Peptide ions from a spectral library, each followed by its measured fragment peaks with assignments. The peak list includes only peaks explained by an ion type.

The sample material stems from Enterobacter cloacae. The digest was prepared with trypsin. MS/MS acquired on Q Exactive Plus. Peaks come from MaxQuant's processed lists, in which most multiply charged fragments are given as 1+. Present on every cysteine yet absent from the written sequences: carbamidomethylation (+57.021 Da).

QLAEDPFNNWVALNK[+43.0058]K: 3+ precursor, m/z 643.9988
[147.1131,8] [y1+]
[159.0921,100] [immonium W]
[171.1133,10] [VA internal]
[201.0869,15] [AE internal]
[214.1554,18] [a2+]
[242.1506,11] [b2+]
[296.1610,11] [b3-NH3+]
[316.1151,11] [AED internal]
[318.2144,10] [y2+]
[359.1726,11] [PFN internal]
[415.2358,12] [y3-NH3+]
[432.2588,21] [y3+]
[473.2119,16] [PFNN internal]
[528.3184,10] [y4-NH3+]
[539.2452,45] [b5-H2O+]
[545.3427,26] [y4+]
[557.2579,19] [b5+]
[599.3533,37] [y5-NH3+]
[616.3801,86] [y5+]
[654.3131,9] [b6+]
[698.4250,20] [y6-NH3+]
[715.4490,61] [y6+]
[783.3668,9] [b7-H2O+]
[801.3820,15] [b7+]
[901.5352,12] [y7+]
[915.4231,12] [b8+]
[1011.4557,16] [b9-H2O+]
[1012.4426,22] [b9-NH3+]
[1029.4653,28] [b9+]
ID confidence: 0.90